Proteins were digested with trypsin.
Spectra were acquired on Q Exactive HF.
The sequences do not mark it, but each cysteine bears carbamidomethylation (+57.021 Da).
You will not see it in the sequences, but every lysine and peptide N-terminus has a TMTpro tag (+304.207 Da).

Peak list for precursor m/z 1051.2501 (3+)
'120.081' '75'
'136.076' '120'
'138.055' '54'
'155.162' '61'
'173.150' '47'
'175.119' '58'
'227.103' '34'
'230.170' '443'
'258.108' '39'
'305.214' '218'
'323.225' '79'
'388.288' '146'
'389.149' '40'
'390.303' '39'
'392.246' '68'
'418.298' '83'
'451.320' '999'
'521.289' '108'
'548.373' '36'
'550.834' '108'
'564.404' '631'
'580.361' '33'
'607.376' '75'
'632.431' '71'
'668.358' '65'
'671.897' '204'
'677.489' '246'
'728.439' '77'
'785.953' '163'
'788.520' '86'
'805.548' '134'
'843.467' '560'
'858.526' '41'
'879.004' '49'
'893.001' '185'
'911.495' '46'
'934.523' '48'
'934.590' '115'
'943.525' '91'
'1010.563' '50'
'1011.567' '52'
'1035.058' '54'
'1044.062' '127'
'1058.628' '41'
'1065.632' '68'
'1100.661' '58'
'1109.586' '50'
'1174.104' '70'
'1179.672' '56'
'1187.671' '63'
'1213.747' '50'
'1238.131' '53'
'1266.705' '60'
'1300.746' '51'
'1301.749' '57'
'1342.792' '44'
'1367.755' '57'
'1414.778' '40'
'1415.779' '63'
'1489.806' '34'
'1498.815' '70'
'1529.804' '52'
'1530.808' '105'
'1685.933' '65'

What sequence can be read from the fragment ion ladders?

The precursor sits at m/z 1051.2501 with charge 3+, so the neutral mass is 3150.728 Da.

The y series goes from the C-terminus, and its starting value is water plus a proton (19.018):
y1 451.320: +432.302 = K(+304.21)
y2 564.404: +113.084 = L/I
y3 677.489: +113.085 = L/I
y4 805.548: +128.059 = Q
y5 934.590: +129.042 = E
y6 1065.632: +131.042 = M
y7 1179.672: +114.040 = N
y8 1266.705: +87.033 = S
y9 1367.755: +101.050 = T
Delta (MH+ - last y): 1783.98 = an unresolved gap

Starting from a proton (1.007), the b series reads from the N-terminus:
b1 392.246: +391.239 = S with the terminal +304.21
b2 521.289: +129.043 = E
b3 668.358: +147.069 = F
b4 1100.661: +432.303 = K(+304.21)
b5 1213.747: +113.086 = L/I
b6 1342.792: +129.045 = E
b? 1685.933: +343.141 = an unresolved gap

Across the two ladders, b 1685.933 to the complement of y 1367.755: 99.06 = V

That gives SEFKLE<343.141>VTSNMEQLLK; these steps do not settle the rest. Any L could be I.

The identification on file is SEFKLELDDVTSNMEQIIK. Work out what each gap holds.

LDD weighs 343.138, for the gap of 343.141.
The whole peptide comes to 3150.730 Da, against 3150.728 measured.

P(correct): 99%
Interpreted peaks:
451.320 → y1
564.404 → y2
843.467 → b9++
677.489 → y3
305.214 → cleaved tag
671.897 → b6++
893.001 → b10++
785.953 → b8++
805.548 → y4
1044.062 → b13++
934.590 → y5
521.289 → b2
550.834 → b4++
943.525 → b11++
788.520 → y4-NH3
728.439 → b7++
607.376 → b5++
120.081 → imm(F)
1174.104 → b15++
392.246 → b1
1065.632 → y6
668.358 → b3
1685.933 → b9
1266.705 → y8
1100.661 → b4
1367.755 → y9
1179.672 → y7
1035.058 → b13-H2O++
1238.131 → b16++
1213.747 → b5
1109.586 → b14++
934.523 → b11-H2O++
1342.792 → b6
389.149 → internal MEQ
258.108 → internal EQ
Looks chimeric with: LTLPEYLPPHAVIYIDVPVPEVQSR/3 at m/z 1050.59, with y1 175.119, b3 632.431, b5 858.526, y8 911.495, y9 1010.563